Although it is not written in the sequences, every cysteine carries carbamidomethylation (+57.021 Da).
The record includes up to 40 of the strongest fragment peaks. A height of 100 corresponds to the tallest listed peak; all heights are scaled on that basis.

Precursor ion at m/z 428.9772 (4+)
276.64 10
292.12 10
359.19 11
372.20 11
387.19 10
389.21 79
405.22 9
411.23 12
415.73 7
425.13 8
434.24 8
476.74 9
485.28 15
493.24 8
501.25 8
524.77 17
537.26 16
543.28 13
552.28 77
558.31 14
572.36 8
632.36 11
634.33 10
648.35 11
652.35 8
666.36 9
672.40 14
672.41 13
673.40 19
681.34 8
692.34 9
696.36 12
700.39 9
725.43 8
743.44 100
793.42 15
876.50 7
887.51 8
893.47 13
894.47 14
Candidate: LDKDAIHTPGIYVDR
ID confidence: 0.85
Chemical formula: C76H121N21O24; Calculated monoisotopic mass: 1711.8893 Da; Precursor error: -5.6 ppm; Cleavages seen: 6 of 14; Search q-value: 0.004; From protein: Succinyl-CoA:3-ketoacid-coenzyme A transferase subunit A (CCNA_00206, A0A0H3C5D7); Protein positions: 200-214; Specificity: one end was not made by the enzyme
Marked peaks:
y3+	389.21
y4+	552.28
y4++	276.64
b5+	543.28
b7+	793.42
b8+	894.47
b10++	524.77

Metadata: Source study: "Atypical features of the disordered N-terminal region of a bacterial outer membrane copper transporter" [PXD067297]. Taxonomy: Caulobacter vibrioides NA1000. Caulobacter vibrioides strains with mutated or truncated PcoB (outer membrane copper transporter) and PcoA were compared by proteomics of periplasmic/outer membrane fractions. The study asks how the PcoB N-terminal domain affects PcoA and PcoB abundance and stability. Recorded for this sample: strain: NA1000; medium: PYE. Protease for the digest: trypsin. These spectra were measured on timsTOF Pro.